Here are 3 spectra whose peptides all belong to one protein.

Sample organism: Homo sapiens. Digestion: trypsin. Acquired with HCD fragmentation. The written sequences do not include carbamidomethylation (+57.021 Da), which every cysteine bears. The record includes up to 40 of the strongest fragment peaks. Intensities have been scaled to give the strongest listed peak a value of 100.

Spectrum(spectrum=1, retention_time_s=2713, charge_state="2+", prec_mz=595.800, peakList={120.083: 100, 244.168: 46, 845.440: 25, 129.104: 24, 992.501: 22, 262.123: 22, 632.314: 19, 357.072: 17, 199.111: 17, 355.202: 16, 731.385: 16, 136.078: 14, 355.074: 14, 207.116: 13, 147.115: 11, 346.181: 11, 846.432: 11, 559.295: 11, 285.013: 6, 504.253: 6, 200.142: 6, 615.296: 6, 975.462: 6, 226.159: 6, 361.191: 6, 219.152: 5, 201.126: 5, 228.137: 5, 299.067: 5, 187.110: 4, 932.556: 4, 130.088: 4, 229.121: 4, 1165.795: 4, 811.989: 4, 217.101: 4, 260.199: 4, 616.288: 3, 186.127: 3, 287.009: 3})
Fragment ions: {"147.12": "y1+ +K", "244.17": "y2+ +P", "504.25": "y4+ +ME", "632.31": "y5+ +Q", "731.39": "y6+ +V", "992.50": "y8+ +FN", "199.11": "b2+ +(+42.01)-GV", "346.18": "b3+ +F", "559.30": "b5+ +NV", "129.10": "y1-H2O+", "130.09": "y1-NH3+", "226.16": "y2-H2O+", "355.20": "y3-H2O+", "200.14": "int VQ-CO", "228.14": "int VQ", "262.12": "int FN", "361.19": "int VFN", "120.08": "immonium F"}
Candidate sequences:
#1 (+42.01)-GVFNVQMEPK | 99%

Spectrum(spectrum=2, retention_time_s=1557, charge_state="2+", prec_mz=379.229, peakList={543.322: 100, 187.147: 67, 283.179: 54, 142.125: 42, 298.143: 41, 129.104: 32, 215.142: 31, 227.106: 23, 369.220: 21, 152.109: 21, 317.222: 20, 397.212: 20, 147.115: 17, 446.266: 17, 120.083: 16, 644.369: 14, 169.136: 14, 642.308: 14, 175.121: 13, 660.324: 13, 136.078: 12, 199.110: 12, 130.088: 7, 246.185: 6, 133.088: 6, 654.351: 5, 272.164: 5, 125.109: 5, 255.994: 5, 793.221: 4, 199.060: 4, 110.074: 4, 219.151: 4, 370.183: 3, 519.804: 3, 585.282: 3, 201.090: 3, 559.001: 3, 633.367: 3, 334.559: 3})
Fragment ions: {"147.12": "y1+ +K", "246.19": "y2+ +V", "317.22": "y3+ +A", "446.27": "y4+ +Q(+0.98)", "543.32": "y5+ +P", "272.16": "y5++", "644.37": "y6+ +T", "215.14": "b2+ +LT", "129.10": "y1-H2O+", "130.09": "y1-NH3+", "187.15": "a2+", "199.11": "int TP", "201.09": "int Q(+0.98)A", "227.11": "int PQ(+0.98)", "298.14": "int PQ(+0.98)A", "397.21": "int PQ(+0.98)AV"}
Candidate sequences:
#1 LTPQ(+0.98)AVK | 99%

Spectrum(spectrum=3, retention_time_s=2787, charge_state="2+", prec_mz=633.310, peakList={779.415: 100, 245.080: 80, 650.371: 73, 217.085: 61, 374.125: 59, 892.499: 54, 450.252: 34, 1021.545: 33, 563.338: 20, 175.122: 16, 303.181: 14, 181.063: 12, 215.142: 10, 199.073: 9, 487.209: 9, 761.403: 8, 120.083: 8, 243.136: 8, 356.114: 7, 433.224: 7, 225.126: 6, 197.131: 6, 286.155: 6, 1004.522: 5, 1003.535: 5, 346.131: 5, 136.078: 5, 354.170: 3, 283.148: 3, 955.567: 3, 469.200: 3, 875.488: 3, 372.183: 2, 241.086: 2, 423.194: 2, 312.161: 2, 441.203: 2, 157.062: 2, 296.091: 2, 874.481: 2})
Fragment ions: {"175.12": "y1+ +R", "303.18": "y2+ +Q", "450.25": "y3+ +F", "563.34": "y4+ +L", "650.37": "y5+ +S", "779.42": "y6+ +E", "892.50": "y7+ +L", "1021.55": "y8+ +Q(+0.98)", "245.08": "b2+ +DE", "374.13": "b3+ +Q(+0.98)", "487.21": "b4+ +L", "286.16": "y2-NH3+", "433.22": "y3-NH3+", "761.40": "y6-H2O+", "1003.54": "y8-H2O+", "1004.52": "y8-NH3+", "356.11": "b3-H2O+", "469.20": "b4-H2O+", "217.09": "a2+", "346.13": "a3+", "215.14": "int Q(+0.98)L-CO", "243.14": "int Q(+0.98)L", "354.17": "int EQ(+0.98)L-H2O", "372.18": "int EQ(+0.98)L", "120.08": "immonium F"}
Candidate sequences:
#1 DEQ(+0.98)LESLFQR | 99%

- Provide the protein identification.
  Eukaryotic translation initiation factor 2 subunit 1 (EIF2S1, P05198).

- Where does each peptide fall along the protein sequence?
  DEQLESLFQR (124-133), LTPQAVK (184-190), GVFNVQMEPK (267-276).

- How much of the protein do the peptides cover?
  9% of the protein: 27 of 315 residues.